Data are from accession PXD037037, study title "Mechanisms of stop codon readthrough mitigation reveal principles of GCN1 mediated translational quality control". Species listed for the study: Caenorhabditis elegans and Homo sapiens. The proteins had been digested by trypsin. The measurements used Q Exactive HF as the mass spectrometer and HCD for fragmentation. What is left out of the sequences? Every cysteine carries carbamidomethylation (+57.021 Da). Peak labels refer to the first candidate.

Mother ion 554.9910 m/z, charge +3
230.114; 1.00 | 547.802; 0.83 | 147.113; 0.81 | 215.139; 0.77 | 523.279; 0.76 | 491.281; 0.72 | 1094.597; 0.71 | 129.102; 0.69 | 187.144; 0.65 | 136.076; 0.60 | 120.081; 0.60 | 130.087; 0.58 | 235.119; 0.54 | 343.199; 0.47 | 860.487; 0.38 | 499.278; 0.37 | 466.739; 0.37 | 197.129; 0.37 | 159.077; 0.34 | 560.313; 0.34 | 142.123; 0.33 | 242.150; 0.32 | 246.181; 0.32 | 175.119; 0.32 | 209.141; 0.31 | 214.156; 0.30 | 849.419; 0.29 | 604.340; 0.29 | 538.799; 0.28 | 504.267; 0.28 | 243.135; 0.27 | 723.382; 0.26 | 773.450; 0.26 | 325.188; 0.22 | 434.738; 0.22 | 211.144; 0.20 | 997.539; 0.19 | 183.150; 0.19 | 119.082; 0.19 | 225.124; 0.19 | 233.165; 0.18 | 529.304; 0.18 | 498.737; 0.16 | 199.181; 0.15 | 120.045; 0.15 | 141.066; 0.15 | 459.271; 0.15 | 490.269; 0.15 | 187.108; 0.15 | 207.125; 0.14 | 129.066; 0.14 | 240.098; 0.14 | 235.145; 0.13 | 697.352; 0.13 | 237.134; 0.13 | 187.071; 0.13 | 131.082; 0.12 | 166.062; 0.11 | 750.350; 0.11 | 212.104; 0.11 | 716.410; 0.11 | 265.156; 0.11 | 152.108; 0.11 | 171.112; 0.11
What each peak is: 147.113: y_1+ +K, 246.181: y_2+ +V, 773.450: y_8+, 860.487: y_9+ +S, 997.539: y_10+ +H, 499.278: y_10++, 1094.597: y_11+ +P, 547.802: y_11++, 604.340: y_12++ +L, 215.139: b_2+ +IT, 343.199: b_3+ +Q, 129.102: y_1-H2O+, 130.087: y_1-NH3+, 490.269: y_10-H2O++, 538.799: y_11-H2O++, 716.410: y_14-NH3++, 197.129: b_2-H2O+, 325.188: b_3-H2O+, 187.144: a_2+
Assignment: ITQILPHSGTVGNVVK
Confidence: very high
Modified residues: none
Theoretical neutral mass: 1661.9465 Da
Mass error: +2.8 ppm
Bonds covered: 9 of 15
Source protein: Actin-related protein 2/3 complex subunit (arx-3, A0A3P6PCS5)
Location: 331-346
Species: Caenorhabditis elegans
Observed mass: 1661.951 Da
Order not shown by the fragments: I1-T2, G9-V14